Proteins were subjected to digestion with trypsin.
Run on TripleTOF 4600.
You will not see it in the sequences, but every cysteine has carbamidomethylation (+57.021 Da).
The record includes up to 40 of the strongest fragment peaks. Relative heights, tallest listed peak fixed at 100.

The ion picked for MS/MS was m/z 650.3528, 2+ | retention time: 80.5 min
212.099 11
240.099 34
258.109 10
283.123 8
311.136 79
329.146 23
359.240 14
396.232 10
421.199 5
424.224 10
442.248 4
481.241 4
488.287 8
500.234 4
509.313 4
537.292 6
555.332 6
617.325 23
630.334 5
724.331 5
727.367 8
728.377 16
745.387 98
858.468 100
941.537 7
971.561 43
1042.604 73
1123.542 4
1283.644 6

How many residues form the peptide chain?
Peptide length = 11 residues.

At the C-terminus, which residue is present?
Arginine (R).

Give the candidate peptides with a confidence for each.
EQALIQEELAR
Probability: 99%
Also possible: -

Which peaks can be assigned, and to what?
* 240.10 = b2-H2O
* 258.11 = b2
* 311.14 = b3-H2O
* 329.15 = b3
* 359.24 = y3
* 424.22 = b4-H2O
* 488.29 = y4
* 500.23 = int. IQEE
* 617.33 = y5
* 727.37 = y6-H2O
* 745.39 = y6
* 858.47 = y7
* 971.56 = y8
* 1042.60 = y9

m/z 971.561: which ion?
Peak at m/z 971.561, assigned y8: the last 8 residues (LIQEELAR), charge 1+.

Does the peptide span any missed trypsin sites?
No site was missed.